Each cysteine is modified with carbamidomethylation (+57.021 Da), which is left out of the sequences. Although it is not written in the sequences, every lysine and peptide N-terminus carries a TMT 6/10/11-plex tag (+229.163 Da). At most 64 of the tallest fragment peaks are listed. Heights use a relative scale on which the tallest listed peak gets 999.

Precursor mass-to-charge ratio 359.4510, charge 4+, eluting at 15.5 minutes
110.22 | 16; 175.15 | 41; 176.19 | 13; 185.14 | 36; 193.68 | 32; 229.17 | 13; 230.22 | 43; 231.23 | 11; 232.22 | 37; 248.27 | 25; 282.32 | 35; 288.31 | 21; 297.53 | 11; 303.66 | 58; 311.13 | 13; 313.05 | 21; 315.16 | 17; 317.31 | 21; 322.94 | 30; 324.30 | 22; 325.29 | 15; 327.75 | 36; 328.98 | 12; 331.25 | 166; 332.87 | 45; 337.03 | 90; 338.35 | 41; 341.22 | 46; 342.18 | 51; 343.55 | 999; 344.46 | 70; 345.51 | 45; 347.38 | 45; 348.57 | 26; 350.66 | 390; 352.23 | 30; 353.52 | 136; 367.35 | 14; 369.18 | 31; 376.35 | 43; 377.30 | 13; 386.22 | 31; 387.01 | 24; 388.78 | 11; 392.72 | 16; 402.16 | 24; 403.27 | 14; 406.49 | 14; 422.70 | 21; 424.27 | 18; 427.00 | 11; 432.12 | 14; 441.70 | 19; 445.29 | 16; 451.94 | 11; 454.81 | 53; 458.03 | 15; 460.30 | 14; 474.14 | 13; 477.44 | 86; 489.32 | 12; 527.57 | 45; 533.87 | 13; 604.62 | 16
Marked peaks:
m/z 175.15: y_1 +R
m/z 232.22: y_2 +G
m/z 369.18: y_3 +H
m/z 454.81: y_8^2
m/z 317.31: b_1 +S
m/z 477.44: b_7^2
Peptide candidates:
1. SPLHM[Oxidation]AAIHGR | 95%
Mods: oxidation on M5
Elemental formula: C59[13C]4H104N19[15N]O16S
Bond coverage: 6 of 10
Protein: Serine/threonine-protein phosphatase 6 regulatory ankyrin repeat subunit C (ANKRD52, Q8NB46)
Position in protein: 308-318
Taxon: Homo sapiens
Observed mass: 1433.775 Da

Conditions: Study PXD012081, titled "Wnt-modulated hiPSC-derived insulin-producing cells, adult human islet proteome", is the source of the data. Species sampled: Homo sapiens. Proteins were proteolysed with trypsin. How were the spectra acquired? On Orbitrap Fusion, using CID. MS2 resolution: low (0.5 m/z tolerance).